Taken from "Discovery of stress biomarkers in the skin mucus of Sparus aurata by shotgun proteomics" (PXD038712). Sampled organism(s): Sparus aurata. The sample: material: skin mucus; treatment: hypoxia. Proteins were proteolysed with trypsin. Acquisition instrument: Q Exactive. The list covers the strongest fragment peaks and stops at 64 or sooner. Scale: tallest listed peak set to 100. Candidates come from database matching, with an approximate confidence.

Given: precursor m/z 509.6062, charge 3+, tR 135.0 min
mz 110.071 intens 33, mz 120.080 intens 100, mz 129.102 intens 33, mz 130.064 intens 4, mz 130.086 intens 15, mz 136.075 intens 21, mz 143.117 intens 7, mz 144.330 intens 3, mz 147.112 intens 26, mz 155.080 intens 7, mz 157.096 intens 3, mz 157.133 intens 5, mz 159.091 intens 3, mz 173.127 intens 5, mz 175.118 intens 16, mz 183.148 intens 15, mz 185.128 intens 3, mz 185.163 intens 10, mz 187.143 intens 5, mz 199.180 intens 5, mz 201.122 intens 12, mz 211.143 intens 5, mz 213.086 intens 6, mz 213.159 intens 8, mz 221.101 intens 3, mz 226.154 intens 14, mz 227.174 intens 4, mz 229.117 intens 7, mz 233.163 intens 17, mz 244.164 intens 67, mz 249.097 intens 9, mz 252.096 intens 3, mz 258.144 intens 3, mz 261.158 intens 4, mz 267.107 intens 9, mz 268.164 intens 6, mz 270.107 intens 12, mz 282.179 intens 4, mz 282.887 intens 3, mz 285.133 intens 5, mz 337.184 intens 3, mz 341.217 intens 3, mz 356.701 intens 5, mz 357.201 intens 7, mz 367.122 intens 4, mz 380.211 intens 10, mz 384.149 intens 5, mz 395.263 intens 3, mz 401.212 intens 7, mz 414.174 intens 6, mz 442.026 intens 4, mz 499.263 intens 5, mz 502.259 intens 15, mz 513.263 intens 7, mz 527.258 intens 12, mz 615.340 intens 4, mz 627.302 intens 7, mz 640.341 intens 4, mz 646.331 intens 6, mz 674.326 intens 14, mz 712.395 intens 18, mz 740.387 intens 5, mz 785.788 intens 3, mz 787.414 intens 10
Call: FLEHFILNGPDPK
How sure: 0.99
Also possible: nothing close
Formula: C73H107N17O19; Calculated mass: 1525.7929 Da; Precursor error: +2.5 ppm; Matched intensity: 65%; Backbone bonds with an ion: 8 of 12; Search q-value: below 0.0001; Protein match: Selenoprotein J (selenoj, A0A671Y2R8); Residues: 199-211; Protein's organism: Sparus aurata; Neutral mass: 1525.797 Da
Labelled peaks: 110.071 -> imm. H, 120.080 -> imm. F, 129.102 -> y1-18, 130.086 -> y1-17, 147.112 -> y1, 155.080 -> int(GP), 199.180 -> int(IL-28), 213.086 -> int(PD), 226.154 -> y2-18, 227.174 -> int(IL), 233.163 -> a2, 244.164 -> y2, 249.097 -> int(EH-18), 261.158 -> b2, 267.107 -> int(EH), 270.107 -> int(GPD), 285.133 -> int(HF), 341.217 -> int(ILN), 384.149 -> int(NGPD), 414.174 -> int(EHF), 499.263 -> a4, 513.263 -> y5, 527.258 -> b4, 627.302 -> y6, 646.331 -> a5, 674.326 -> b5, 740.387 -> y7, 787.414 -> b6
Likely co-fragmented peptide: VLLATLSIPITPER/3 at m/z 508.31, with 175.118 -> y1, 213.159 -> b2, 401.212 -> y3, 502.259 -> y4, 615.340 -> y5, 712.395 -> y6